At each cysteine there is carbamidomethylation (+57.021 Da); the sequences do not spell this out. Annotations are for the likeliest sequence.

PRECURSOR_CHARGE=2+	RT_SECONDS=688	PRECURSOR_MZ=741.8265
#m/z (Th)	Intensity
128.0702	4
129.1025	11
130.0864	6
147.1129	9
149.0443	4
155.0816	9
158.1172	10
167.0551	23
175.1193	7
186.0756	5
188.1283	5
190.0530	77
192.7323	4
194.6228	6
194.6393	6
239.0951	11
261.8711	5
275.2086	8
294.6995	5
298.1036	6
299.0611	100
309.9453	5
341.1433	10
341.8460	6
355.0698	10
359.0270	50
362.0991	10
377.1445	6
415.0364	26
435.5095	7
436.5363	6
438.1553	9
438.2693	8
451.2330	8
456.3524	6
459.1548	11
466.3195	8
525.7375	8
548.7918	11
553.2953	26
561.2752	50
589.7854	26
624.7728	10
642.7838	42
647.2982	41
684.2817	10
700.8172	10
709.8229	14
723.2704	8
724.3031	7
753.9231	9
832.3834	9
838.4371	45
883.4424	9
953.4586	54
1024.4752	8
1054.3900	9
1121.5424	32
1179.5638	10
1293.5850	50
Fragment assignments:
129.1025,y1-18
130.0864,y1-17
147.1129,y1
275.2086,y2
341.1433,internal-GPAD
438.2693,y3
553.2953,y4
561.2752,y10^2
589.7854,y11^2
709.8229,parent-64^2
838.4371,y7
953.4586,y8
1024.4752,y9
1121.5424,y10
Peptide candidates: {"[Carbamyl]-M[Oxidation]NGPADGEVDYKK": "very strong"}
Formula: C61H95N17O24S
Mass error: -4.9 ppm
Explained intensity: 31%
Bond coverage: 9 of 12
Source protein: INO80 complex subunit E (INO80E, Q8NBZ0)
Protein positions: 1-13
Species: Homo sapiens
Residues whose order the peaks leave open: M1-N2, G7-V9

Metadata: The sample analysed here came from Homo sapiens. The sample: run type: fraction series; strain: HEK293; material: cells; fraction: 03. Cleavage enzyme: trypsin. Peptides were fragmented with HCD.